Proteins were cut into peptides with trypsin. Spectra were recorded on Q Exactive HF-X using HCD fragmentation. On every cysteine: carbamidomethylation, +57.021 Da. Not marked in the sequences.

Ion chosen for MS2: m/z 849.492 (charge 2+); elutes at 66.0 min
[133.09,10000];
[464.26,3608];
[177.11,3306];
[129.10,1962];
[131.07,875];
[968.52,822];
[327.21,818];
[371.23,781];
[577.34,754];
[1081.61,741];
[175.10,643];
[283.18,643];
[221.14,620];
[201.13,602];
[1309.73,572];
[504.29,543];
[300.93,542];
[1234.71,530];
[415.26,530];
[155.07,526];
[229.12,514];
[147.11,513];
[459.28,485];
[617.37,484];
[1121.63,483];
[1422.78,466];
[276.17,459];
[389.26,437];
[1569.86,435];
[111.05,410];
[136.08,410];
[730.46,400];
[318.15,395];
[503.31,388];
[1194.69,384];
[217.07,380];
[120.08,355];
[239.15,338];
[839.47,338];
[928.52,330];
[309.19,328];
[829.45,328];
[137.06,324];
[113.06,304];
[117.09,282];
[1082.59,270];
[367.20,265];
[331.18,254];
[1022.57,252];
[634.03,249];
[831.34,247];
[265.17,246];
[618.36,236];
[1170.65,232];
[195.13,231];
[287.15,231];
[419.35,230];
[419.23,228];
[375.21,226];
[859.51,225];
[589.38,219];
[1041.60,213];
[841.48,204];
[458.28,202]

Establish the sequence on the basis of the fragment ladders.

Converting the precursor at m/z 849.492 (2+) to neutral mass gives 1696.969 Da.

y ladder as read from the C-terminus, with water plus a proton (19.018) as the base:
y1 147.11: +128.09 = K
y3 367.20: +220.09 = a gap that fits G + Y (order open)
y4 464.26: +97.06 = P
y5 577.34: +113.08 = L/I
y7 839.47: +262.13 = a gap that fits V + Y (order open)
y8 968.52: +129.05 = E
y9 1081.61: +113.09 = L/I
y10 1194.69: +113.08 = L/I
y11 1309.73: +115.04 = D
y13 1569.86: +260.13 = a gap that fits L/I + M(+15.99), or P + Y (order open)
Intact peptide (MH+) less the final y ion: 128.12 = K

b-ion ladder, read starting at the N-terminus, from a single proton (1.007):
b2 276.17: +275.16 = a gap that fits F + K (order open)
b3 389.26: +113.09 = L/I
b4 504.29: +115.03 = D
b5 617.37: +113.08 = L/I
b6 730.46: +113.09 = L/I
b7 859.51: +129.05 = E
b8 1022.57: +163.06 = Y
b9 1121.63: +99.06 = V
b10 1234.71: +113.08 = L/I

Across the two ladders, b 276.17 to the complement of y 1569.86: 147.05 = F

Combined: KFLDLLEYVLP<220.09>K. These steps give only the mass of each gap. L stands for leucine or isoleucine, which have the same mass.

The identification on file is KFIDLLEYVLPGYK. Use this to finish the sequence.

220.09: GY, 220.085 by calculation
The peptide's calculated mass is 1696.944 Da.

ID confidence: 99%
Peak assignments:
464.26,y4
129.10,y1-H2O
968.52,y8
577.34,y5
1081.61,y9
1309.73,y11
504.29,b4
1234.71,b10
147.11,y1
617.37,b5
1121.63,b9
1422.78,y12
276.17,b2
389.26,b3
1569.86,y13
136.08,Y immonium
730.46,b6
318.15,internal-PGY
1194.69,y10
120.08,F immonium
839.47,y7
367.20,y3
1022.57,b8
859.51,b7
589.38,a5
841.48,b7-H2O